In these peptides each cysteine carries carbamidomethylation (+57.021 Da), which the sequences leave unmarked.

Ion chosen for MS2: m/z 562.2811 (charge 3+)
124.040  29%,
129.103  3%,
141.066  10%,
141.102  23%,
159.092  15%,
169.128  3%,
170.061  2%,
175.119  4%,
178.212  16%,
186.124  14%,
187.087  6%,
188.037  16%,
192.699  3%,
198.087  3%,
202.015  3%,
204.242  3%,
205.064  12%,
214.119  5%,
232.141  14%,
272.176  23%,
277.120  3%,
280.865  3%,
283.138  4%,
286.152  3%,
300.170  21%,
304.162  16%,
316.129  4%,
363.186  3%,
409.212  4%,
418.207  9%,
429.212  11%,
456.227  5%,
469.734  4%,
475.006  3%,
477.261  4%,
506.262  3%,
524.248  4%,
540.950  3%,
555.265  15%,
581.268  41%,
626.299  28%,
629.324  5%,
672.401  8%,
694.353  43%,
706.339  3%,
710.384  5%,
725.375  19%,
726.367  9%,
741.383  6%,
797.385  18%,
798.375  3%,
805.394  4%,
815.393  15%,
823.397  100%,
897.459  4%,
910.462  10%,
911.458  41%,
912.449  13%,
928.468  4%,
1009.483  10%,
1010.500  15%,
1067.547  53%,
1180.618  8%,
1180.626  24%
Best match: GM[Oxidation]GGSVLGVWVAHGEGR (0.99)
Calculated mass: 1683.8151 Da
Precursor error: +3.8 ppm
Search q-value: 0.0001
Peak assignments: b2-CH4SO at 141.066, W immonium at 159.092, y1 at 175.119, b3-CH4SO at 198.087, b2 at 205.064, y2 at 232.141, y7++ at 363.186, y4 at 418.207, y8++ at 456.227, p-CH4SO+++ at 540.950, y5 at 555.265, y6 at 626.299, b9-CH4SO at 710.384, y7 at 725.375, y16-H2O++ at 805.394, y8 at 911.458, y9 at 1010.500, y10 at 1067.547, y11 at 1180.626

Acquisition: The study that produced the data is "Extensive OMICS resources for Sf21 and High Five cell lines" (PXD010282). The study's record names Spodoptera frugiperda and Trichoplusia ni. Sample conditions: strain: High Five; material: cells; extract: tryptic peptides, high pH reversed-phase prefractionated; method: MaxQuant Andromeda peak list, HCD FTMS. The proteins had been digested by trypsin. The software merged each recognised isotope cluster into one peak at charge 1.